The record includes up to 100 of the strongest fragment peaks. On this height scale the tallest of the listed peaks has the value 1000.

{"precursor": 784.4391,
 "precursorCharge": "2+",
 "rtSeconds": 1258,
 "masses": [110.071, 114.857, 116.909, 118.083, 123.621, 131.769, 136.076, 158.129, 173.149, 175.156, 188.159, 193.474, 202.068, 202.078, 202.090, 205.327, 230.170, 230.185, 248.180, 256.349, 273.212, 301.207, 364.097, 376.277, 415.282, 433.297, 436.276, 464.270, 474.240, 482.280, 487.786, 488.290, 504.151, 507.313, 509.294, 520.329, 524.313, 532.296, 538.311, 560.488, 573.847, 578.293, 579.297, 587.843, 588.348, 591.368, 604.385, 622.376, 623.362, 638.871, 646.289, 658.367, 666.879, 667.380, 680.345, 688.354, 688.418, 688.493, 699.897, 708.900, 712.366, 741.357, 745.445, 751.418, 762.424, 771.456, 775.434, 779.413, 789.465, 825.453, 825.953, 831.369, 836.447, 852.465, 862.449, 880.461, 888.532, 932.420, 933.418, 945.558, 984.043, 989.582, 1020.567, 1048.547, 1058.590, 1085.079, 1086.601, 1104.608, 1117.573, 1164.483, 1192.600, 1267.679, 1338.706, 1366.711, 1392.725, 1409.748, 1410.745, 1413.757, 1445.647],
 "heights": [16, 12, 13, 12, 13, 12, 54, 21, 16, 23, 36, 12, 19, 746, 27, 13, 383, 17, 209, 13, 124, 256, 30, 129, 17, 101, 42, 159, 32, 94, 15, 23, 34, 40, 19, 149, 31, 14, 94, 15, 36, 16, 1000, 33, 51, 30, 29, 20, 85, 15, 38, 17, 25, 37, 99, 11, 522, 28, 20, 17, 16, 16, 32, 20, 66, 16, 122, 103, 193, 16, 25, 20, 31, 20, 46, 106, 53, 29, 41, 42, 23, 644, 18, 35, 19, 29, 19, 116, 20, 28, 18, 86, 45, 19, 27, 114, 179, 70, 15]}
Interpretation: (+229.16)-AYN(+0.98)TVTPASGK(+229.16)
Estimated confidence: very strong, 99%
Monoisotopic mass: 1566.8659 Da | Precursor error: -1.4 ppm | Intensity explained: 60% | Bond coverage: 10 of 10 | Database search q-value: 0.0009 | Residues whose order the peaks leave open: none
Peak annotations:
m/z 136.076: Imm-Y
m/z 230.170: whole tag
m/z 273.212: a1
m/z 301.207: b1
m/z 376.277: y1
m/z 433.297: y2
m/z 436.276: a2
m/z 464.270: b2
m/z 520.329: y3
m/z 579.297: b3
m/z 591.368: y4
m/z 680.345: b4
m/z 688.418: y5
m/z 751.418: a5
m/z 771.456: y6-18
m/z 775.434: prec-18^2+
m/z 779.413: b5
m/z 789.465: y6
m/z 852.465: a6
m/z 862.449: b6-18
m/z 880.461: b6
m/z 888.532: y7
m/z 989.582: y8
m/z 1048.547: b8
m/z 1086.601: y9-18
m/z 1104.608: y9
m/z 1117.573: b9-18
m/z 1192.600: b10
m/z 1267.679: y10

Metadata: Species of origin: Chryseobacterium sp. P567. Cells lysed in 8 M urea/1% SDS with sonication, BCA quantified, reduced, alkylated, digested; peptides TMT-labelled, pooled, fractionated by high-pH C18 UPLC; fractions analysed on Orbitrap Exploris 480. Sample conditions: strain: WX1; material: cells; time: 24 h; medium: doxycycline degradation medium. The proteins were cleaved with trypsin. Mass spectrometer Orbitrap Exploris 480, fragmentation HCD.